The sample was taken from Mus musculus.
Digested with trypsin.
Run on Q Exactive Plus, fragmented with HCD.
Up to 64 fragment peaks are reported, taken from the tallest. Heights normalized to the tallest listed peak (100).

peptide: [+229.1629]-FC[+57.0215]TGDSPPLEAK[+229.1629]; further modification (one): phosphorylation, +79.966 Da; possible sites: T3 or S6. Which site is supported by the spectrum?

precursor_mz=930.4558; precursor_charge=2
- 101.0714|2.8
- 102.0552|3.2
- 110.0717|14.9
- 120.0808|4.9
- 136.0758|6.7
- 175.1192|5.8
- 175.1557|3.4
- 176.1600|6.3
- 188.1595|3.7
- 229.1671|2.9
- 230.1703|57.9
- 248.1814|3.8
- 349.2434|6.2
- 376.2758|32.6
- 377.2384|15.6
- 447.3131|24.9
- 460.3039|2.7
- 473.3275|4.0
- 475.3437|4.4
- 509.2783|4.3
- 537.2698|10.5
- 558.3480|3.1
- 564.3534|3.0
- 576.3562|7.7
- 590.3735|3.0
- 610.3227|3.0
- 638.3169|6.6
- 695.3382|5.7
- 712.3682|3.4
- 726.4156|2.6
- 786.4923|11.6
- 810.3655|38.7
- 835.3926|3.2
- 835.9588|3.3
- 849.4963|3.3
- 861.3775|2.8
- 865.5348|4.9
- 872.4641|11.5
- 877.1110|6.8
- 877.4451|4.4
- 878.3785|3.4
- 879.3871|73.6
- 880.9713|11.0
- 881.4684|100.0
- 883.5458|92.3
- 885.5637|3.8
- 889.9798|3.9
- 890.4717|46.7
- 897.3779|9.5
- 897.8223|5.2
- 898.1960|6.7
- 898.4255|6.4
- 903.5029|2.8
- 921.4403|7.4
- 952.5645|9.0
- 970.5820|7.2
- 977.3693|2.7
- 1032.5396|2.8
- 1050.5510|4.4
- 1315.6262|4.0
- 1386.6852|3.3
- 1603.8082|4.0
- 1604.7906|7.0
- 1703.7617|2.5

The site is S6, and the peptide is written [+229.1629]-FC[+57.0215]TGDS[+79.9663]PPLEAK[+229.1629]. The assignment to S6 agrees with b3 at 638.3169, b4 at 695.3382 and b5 at 810.3655, while the assignment to T3 does not.

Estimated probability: 0.99
Fragment assignments: 102.0552 (imm(E)); 120.0808 (imm(F)); 230.1703 (whole tag); 349.2434 (a1); 376.2758 (y1); 377.2384 (b1); 447.3131 (y2); 509.2783 (a2); 537.2698 (b2); 558.3480 (y3-H2O); 576.3562 (y3); 610.3227 (a3); 638.3169 (b3); 695.3382 (b4); 786.4923 (y5); 810.3655 (b5); 865.5348 (y6-H2O); 879.3871 (b6-H3PO4); 881.4684 (p-H3PO4++); 883.5458 (y6); 952.5645 (y7-H3PO4); 977.3693 (b6); 1032.5396 (y7-H2O); 1050.5510 (y7); 1315.6262 (b10-H3PO4)